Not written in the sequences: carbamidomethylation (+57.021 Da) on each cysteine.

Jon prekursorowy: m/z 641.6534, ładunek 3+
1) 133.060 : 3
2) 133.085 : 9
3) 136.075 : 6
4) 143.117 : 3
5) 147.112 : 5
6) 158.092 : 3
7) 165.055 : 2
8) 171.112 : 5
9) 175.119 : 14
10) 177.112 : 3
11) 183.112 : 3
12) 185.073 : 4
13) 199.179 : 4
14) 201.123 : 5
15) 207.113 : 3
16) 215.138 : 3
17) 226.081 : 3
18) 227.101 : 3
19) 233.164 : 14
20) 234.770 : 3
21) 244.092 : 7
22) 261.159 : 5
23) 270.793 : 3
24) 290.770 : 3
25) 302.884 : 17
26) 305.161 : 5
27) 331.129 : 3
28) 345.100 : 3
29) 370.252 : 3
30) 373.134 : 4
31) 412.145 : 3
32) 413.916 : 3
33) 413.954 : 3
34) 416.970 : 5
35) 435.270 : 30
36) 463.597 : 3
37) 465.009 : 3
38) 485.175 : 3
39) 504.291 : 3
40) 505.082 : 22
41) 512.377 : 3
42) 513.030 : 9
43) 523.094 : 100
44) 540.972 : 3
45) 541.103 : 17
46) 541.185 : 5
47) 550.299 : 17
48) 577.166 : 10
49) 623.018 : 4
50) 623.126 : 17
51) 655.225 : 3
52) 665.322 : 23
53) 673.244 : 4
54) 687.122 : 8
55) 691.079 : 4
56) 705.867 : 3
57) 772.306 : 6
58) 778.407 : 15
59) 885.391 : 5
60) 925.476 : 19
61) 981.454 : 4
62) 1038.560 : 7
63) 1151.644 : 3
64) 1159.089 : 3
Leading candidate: DQEGQDVLLFIDN(+0.98)IFR
Probability correct: 0.99
Modifications: deamidation on N13; Molecular formula: C86H131N21O29; Bonds covered: 11 of 15; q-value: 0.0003; Protein: ATP synthase F(1) complex catalytic subunit beta, mitochondrial (Atp5f1b, P56480); Protein positions: 295-310; Species: Mus musculus; Measured neutral mass: 1921.938 Da
Identified fragments:
y1-NH3 158.092
y1 175.119
b2-H2O 226.081
b2 244.092
y2-NH3 305.161
b3 373.134
b4-H2O 412.145
y3 435.270
b5-NH3 541.185
y4 550.299
b6-H2O 655.225
y5 665.322
b6 673.244
b7 772.306
y6 778.407
b8 885.391
y7 925.476
b9-NH3 981.454
y8 1038.560
y9 1151.644

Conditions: The sample derives from Mus musculus. Recorded for this sample: genotype: wild type; treatment: IgG control pull-down. Enzymatic digestion was performed using trypsin. Acquisition: HCD on Q Exactive.